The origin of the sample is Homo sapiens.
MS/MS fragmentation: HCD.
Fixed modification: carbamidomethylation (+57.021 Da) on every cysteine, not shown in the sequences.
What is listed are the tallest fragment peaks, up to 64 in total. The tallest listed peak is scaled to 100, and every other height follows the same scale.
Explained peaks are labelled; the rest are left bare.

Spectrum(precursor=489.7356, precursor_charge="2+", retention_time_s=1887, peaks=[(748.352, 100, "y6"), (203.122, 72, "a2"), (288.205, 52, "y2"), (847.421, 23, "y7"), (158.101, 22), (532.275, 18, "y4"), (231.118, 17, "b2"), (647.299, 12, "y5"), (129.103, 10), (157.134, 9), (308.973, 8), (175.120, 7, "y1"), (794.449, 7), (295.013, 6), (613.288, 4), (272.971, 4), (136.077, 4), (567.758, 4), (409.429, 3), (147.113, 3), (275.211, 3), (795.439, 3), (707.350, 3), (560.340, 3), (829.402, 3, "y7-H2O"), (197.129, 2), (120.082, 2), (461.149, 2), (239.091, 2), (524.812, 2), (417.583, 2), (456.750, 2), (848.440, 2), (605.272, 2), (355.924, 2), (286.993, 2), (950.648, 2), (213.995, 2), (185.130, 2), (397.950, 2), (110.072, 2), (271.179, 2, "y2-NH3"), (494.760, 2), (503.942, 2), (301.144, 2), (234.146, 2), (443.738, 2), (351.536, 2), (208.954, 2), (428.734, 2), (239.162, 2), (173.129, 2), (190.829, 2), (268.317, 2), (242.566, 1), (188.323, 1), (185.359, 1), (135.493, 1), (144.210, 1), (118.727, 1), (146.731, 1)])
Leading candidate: MVTDEDIR (99%)
PTMs: none
Theoretical neutral mass: 977.4488 Da
Share of listed intensity explained: 66%
Bond coverage: 6 of 7
Protein match: Methyl-CpG-binding domain protein 3 (MBD3, O95983)
Position in protein: 219-226
Taxon: Homo sapiens
Precursor neutral mass: 977.457 Da